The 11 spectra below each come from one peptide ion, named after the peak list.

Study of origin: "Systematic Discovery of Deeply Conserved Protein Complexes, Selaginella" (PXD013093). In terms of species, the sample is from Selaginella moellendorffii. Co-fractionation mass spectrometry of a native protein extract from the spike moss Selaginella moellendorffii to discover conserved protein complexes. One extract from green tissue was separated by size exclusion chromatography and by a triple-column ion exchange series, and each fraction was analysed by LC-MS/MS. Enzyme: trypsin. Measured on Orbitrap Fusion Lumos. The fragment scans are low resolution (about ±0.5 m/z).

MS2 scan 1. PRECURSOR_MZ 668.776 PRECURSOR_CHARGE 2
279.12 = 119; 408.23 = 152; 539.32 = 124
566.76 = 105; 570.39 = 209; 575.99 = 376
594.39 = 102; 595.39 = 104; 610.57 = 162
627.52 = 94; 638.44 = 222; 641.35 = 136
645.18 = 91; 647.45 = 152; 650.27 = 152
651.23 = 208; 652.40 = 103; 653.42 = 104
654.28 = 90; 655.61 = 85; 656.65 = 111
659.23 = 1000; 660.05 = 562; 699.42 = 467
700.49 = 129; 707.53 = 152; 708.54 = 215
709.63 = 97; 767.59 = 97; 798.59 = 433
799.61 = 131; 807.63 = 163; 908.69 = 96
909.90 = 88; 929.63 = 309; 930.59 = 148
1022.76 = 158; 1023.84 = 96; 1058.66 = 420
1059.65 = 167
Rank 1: YDEMVEYMEK
Confidence: 99%
Modified residues: none
Peak assignments:
| m/z | ion |
|---|---|
| 699.42 | y5 |
| 798.59 | y6 |
| 1058.66 | y8 |
| 929.63 | y7 |
| 638.44 | b5 |
| 570.39 | y4 |
| 1059.65 | y8 M+1 |
| 408.23 | b3 |
| 799.61 | y6 M+1 |
| 700.49 | y5 M+1 |
| 539.32 | b4 |
| 279.12 | b2 |
| 767.59 | b6 |

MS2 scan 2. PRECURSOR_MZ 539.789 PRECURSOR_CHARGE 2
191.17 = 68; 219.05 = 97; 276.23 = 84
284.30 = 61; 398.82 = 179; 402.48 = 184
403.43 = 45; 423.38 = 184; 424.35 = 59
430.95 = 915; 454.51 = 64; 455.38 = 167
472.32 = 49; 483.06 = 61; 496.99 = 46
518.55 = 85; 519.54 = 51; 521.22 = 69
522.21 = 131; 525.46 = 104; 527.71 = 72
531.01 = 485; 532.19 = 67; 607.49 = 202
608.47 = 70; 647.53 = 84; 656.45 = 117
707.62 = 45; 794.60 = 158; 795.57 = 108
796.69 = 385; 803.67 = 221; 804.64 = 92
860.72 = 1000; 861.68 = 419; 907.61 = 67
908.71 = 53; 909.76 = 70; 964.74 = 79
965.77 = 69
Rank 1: SMGPVALFTR
Confidence: 99%
Modified residues: none
Peak assignments:
| m/z | ion |
|---|---|
| 860.72 | y8 |
| 430.95 | y8 2+ |
| 531.01 | prec-H2O 2+ |
| 861.68 | y8 M+1 |
| 803.67 | y7 or b8 |
| 607.49 | y5 |
| 402.48 | y7 2+ |
| 423.38 | y3 |
| 656.45 | b7 |
| 525.46 | b6-H2O |
| 219.05 | b2 |
| 518.55 | y4-H2O |
| 276.23 | b3 or y2 |
| 608.47 | y5 M+1 |
| 191.17 | a2 |
| 454.51 | b5-H2O |
| 424.35 | y3 M+1 |
| 472.32 | b5 |

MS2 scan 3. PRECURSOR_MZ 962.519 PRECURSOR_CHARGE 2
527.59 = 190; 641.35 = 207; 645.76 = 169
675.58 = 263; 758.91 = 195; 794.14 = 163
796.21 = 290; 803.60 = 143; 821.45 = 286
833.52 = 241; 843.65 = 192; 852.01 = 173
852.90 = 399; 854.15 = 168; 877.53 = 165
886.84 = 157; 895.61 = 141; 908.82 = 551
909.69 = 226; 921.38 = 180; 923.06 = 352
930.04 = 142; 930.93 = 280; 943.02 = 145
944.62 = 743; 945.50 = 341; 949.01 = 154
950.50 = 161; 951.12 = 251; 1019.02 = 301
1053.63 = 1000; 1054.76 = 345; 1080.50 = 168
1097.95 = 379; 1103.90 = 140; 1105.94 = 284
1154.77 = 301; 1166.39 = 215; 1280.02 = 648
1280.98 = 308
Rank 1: VHSTLLAVESEIPDLVTT
Confidence: 90%
Modified residues: none
Peak assignments:
| m/z | ion |
|---|---|
| 1280.02 | b12 |
| 852.90 | b16 2+ |
| 1280.98 | b12 M+1 |
| 821.45 | b8 |
| 950.50 | b9 |
| 803.60 | b8-H2O |
| 1103.90 | y10 |

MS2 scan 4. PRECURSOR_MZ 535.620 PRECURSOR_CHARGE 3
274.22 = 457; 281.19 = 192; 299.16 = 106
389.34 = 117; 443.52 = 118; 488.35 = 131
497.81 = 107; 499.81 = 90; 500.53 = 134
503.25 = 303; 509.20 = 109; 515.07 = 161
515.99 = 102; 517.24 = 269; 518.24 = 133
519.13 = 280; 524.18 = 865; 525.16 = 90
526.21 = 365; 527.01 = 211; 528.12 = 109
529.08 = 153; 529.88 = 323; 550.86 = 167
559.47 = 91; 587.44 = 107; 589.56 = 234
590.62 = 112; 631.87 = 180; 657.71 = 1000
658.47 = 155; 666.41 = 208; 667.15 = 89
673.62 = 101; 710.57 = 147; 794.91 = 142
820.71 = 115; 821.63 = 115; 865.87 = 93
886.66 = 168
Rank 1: QTIPHYYLTVDVR
Confidence: 99%
Modified residues: none
Peak assignments:
| m/z | ion |
|---|---|
| 657.71 | b11-H2O 2+ |
| 274.22 | y2 |
| 529.88 | prec-H2O 3+ |
| 589.56 | y5 |
| 666.41 | b11 2+ |
| 631.87 | y10 2+ |
| 515.07 | y8 2+ |
| 488.35 | y4 |
| 443.52 | b7-H2O 2+ |
| 389.34 | y3 |
| 590.62 | y5 M+1 |
| 509.20 | b8 2+ |
| 559.47 | b9 2+ or b5-H2O |

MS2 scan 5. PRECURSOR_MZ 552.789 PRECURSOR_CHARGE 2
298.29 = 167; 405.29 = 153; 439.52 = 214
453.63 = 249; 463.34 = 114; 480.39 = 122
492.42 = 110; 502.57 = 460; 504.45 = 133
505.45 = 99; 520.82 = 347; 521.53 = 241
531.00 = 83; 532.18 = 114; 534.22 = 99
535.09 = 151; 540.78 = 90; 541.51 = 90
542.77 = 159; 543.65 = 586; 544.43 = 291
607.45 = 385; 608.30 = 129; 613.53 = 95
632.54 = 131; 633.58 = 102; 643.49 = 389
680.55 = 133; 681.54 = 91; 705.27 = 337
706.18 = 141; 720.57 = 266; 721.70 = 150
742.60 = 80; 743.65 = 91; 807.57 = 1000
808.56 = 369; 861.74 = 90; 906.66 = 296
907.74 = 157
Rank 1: TPVSIDM[Oxidation]LGR
Confidence: 99%
Modified residues: oxidation on M7
Peak assignments:
| m/z | ion |
|---|---|
| 807.57 | y7 |
| 543.65 | prec-H2O 2+ |
| 502.57 | y9 2+ |
| 607.45 | y5 |
| 808.56 | y7 M+1 |
| 906.66 | y8 |
| 720.57 | y6 |
| 298.29 | b3 |
| 907.74 | y8 M+1 |
| 721.70 | y6 M+1 |
| 608.30 | y5 M+1 |
| 480.39 | b5-H2O |
| 492.42 | y4 |
| 613.53 | b6 |
| 742.60 | b7-H2O |

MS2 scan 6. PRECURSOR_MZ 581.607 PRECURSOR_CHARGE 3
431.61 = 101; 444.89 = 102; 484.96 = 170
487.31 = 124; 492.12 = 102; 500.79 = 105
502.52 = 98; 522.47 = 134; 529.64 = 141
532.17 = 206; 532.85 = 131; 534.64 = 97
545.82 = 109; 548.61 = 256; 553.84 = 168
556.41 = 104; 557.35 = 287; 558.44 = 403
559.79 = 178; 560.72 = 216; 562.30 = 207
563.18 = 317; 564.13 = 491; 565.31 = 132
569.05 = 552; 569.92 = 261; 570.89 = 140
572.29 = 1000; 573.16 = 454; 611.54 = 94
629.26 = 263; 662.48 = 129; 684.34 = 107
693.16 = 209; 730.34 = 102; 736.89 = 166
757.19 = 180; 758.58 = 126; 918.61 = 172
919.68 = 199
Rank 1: DGRDDVVQDGGAAQSPR
Confidence: 90%
Modified residues: none
Peak assignments:
| m/z | ion |
|---|---|
| 558.44 | y5 |
| 629.26 | y6 |
| 757.19 | b7 |
| 487.31 | y4 |
| 500.79 | b9 2+ |

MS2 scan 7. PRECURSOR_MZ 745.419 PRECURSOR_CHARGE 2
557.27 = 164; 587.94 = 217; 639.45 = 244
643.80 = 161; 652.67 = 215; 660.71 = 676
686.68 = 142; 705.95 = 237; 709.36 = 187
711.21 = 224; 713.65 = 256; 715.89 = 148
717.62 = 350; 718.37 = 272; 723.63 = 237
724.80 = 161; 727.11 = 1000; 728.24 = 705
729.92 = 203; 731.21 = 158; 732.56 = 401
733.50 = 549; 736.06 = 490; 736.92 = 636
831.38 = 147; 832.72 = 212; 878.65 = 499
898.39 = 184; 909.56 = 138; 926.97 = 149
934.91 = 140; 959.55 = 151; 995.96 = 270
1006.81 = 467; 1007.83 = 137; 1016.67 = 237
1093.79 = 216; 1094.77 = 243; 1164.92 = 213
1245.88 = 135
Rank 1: LVIASGAEPSTFGIK
Confidence: 90%
Modified residues: none
Peak assignments:
| m/z | ion |
|---|---|
| 878.65 | y8 |
| 736.06 | prec-H2O 2+ |
| 1006.81 | y10 |
| 723.63 | b8-H2O |
| 1093.79 | y11 |
| 652.67 | y6 |
| 1164.92 | y12 |
| 1007.83 | y10 M+1 |

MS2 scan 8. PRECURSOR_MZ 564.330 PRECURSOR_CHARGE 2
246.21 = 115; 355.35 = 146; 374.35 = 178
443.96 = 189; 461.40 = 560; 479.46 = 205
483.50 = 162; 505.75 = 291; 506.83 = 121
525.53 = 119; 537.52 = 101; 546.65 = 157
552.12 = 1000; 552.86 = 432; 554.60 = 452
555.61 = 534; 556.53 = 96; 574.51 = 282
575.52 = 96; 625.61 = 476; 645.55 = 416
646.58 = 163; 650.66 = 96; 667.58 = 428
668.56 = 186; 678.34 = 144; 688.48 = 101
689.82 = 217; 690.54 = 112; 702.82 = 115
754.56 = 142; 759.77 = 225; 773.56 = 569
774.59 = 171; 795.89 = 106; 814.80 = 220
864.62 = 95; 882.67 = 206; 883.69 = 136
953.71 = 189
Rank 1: GLAIQALSQAR
Confidence: 99%
Modified residues: none
Peak assignments:
| m/z | ion |
|---|---|
| 773.56 | y7 |
| 461.40 | y4 |
| 555.61 | prec-H2O 2+ |
| 554.60 | b6 |
| 667.58 | b7 |
| 645.55 | y6 |
| 574.51 | y5 |
| 882.67 | b9 |
| 479.46 | y9 2+ |
| 443.96 | y8 2+ |
| 953.71 | b10 |
| 668.56 | b7 M+1 |
| 374.35 | y3 |
| 774.59 | y7 M+1 |
| 646.58 | y6 M+1 |
| 483.50 | b5 |
| 355.35 | b4 |
| 754.56 | b8 |
| 883.69 | b9 M+1 |
| 246.21 | y2 |
| 537.52 | b6-NH3 |
| 575.52 | y5 M+1 |
| 864.62 | b9-H2O |

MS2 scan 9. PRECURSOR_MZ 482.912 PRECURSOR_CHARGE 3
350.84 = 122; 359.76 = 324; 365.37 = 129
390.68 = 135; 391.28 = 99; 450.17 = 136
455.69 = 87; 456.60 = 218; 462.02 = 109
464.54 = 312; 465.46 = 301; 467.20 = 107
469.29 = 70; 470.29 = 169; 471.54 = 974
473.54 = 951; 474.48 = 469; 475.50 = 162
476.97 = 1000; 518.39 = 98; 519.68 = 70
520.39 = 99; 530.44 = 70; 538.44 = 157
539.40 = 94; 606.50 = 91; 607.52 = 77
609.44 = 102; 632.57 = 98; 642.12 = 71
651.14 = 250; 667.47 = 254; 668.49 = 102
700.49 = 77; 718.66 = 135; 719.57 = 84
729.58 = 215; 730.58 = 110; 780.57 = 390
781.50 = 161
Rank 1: KIEFPNPTEESR
Confidence: 90%
Modified residues: none
Peak assignments:
| m/z | ion |
|---|---|
| 476.97 | prec-H2O 3+ |
| 359.76 | y6 2+ |
| 464.54 | b8 2+ |
| 729.58 | b6 |
| 365.37 | b6 2+ |
| 730.58 | b6 M+1 |
| 391.28 | y3 |
| 518.39 | b4 |
| 519.68 | b9-H2O 2+ |

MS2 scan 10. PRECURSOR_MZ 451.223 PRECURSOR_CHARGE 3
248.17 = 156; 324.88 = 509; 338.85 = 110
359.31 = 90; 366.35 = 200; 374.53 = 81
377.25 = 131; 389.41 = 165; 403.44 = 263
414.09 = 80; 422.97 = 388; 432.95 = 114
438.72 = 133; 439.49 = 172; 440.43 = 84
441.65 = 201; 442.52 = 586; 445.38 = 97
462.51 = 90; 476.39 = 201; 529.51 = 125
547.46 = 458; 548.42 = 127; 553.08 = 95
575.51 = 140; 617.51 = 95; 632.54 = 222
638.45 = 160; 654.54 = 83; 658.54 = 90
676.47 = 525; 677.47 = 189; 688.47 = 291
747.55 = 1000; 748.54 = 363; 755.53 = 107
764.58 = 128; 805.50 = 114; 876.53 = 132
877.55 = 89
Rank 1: FEHYVEAVETK
Confidence: 99%
Modified residues: none
Peak assignments:
| m/z | ion |
|---|---|
| 676.47 | y6 |
| 547.46 | y5 |
| 403.44 | b6 2+ |
| 476.39 | y4 |
| 677.47 | y6 M+1 |
| 248.17 | y2 |
| 438.72 | b7 2+ |
| 876.53 | b7 |
| 377.25 | y3 |
| 548.42 | y5 M+1 |
| 805.50 | b6 |
| 338.85 | y6 2+ or b5 2+ |
| 445.38 | prec-H2O 3+ |
| 553.08 | b9 2+ |
| 359.31 | y3-H2O or y9 3+ |
| 877.55 | b7 M+1 |

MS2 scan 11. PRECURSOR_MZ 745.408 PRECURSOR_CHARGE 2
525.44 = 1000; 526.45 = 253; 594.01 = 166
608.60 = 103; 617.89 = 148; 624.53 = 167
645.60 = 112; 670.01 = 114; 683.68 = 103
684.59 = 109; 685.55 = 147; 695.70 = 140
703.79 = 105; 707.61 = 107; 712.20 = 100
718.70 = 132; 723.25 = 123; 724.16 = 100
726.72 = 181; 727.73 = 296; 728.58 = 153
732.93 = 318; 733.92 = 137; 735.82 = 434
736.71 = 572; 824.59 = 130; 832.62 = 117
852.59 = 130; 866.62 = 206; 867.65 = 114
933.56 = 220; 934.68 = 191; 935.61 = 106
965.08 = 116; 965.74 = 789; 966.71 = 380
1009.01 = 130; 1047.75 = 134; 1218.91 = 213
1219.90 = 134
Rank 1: LIEYFEAVPGVPR
Confidence: 90%
Modified residues: none
Peak assignments:
| m/z | ion |
|---|---|
| 525.44 | y5 |
| 965.74 | b8 |
| 736.71 | prec-H2O 2+ |
| 966.71 | b8 M+1 |
| 526.45 | y5 M+1 |
| 1218.91 | b11 |
| 866.62 | b7 |
| 624.53 | y6 |
| 695.70 | y7 |
| 1219.90 | b11 M+1 |
| 824.59 | y8 |
| 867.65 | b7 M+1 |